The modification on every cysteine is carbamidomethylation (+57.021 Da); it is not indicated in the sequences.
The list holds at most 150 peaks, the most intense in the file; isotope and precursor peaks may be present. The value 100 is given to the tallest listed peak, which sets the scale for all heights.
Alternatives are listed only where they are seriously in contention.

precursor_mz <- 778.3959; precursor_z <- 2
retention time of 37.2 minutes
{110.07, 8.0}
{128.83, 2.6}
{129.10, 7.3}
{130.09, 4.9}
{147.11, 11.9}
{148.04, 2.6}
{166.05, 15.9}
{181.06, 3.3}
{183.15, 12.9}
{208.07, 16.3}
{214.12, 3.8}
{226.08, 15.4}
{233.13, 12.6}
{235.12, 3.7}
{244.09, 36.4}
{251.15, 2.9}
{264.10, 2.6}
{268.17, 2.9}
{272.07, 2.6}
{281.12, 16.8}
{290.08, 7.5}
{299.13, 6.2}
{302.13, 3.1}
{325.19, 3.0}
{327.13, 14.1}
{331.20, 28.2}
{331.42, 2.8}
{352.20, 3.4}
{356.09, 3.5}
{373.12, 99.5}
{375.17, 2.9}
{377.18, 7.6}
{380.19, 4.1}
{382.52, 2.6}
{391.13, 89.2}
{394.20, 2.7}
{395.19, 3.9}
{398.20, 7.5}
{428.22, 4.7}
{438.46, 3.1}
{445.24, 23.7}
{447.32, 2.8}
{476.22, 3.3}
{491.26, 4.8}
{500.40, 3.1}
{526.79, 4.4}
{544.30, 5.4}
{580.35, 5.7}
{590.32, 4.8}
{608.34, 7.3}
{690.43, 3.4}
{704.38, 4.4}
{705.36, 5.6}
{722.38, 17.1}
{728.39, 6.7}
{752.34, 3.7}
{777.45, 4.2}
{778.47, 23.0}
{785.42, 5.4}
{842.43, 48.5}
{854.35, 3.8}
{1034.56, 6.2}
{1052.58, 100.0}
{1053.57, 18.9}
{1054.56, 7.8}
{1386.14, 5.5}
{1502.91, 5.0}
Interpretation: ENM(+15.99)IPIGGPSVNPSK
Posterior probability: 0.99
Mods: oxidation on M3
Elemental formula: C66H110N18O23S
Calculated monoisotopic mass: 1554.7712 Da
Mass error: +3.9 ppm
Bonds covered: 10 of 14
Measured neutral mass: 1554.777 Da
Residues whose order the peaks leave open: E1-N2, P5-I6, P9-S10, P13-S14
Peak labels:
y1	147.11
y3	331.20
y4	445.24
y5	544.30
y7	728.39
y8	785.42
y9	842.43
y11	1052.58
y11^2+	526.79
b2	244.09
b3	391.13
y1-H2O	129.10
y1-NH3	130.09
y4-NH3	428.22
y11-H2O	1034.56
y14-NH3^2+	705.36
b2-H2O	226.08
b3-CH4SO	327.13
b3-H2O	373.12
internal-VN	214.12
internal-PIG	268.17
internal-NPS-H2O	281.12
internal-NPS	299.13
internal-PIGG	325.19
internal-PSVN	398.20
y11 isotope	1053.57

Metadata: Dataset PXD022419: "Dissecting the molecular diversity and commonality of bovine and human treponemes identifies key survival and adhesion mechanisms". Conditions of this sample: organism: Treponema pedis; material: cell pellet. The protein sample was treated with trypsin for digestion. Tandem mass spectra were obtained on Q Exactive.